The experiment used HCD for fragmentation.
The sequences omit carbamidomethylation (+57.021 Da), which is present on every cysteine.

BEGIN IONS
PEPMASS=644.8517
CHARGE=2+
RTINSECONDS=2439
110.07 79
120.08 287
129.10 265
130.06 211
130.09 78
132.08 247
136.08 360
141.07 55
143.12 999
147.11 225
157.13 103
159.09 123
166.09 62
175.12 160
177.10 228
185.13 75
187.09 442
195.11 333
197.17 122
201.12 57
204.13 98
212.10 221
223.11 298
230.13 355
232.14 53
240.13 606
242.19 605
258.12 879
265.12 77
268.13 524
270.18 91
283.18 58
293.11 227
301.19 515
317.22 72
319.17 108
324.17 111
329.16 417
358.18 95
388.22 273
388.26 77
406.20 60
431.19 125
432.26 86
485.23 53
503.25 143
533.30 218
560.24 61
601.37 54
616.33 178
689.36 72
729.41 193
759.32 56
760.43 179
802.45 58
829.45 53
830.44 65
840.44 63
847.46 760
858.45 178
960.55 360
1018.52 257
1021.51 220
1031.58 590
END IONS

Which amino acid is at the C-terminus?
R, that is, arginine.

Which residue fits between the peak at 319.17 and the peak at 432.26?
A difference of 113.09 is observed; it matches leucine or isoleucine (L/I), residue mass 113.08.

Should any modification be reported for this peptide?
Nope.

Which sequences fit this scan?
AWAISNLTISGR (prob. 0.99)

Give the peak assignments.
immonium W at 159.09, y1 at 175.12, a2 at 230.13, y2 at 232.14, b2 at 258.12, y3 at 319.17, b3 at 329.16, y4 at 432.26, y5 at 533.30, y7 at 760.43, y8-H2O at 829.45, y8-NH3 at 830.44, y8 at 847.46, y9 at 960.55, y10 at 1031.58

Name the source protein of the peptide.
Importin subunit alpha-3 (KPNA4, O00629), residues 389 to 400; the same sequence is also encoded elsewhere (other genes: 1).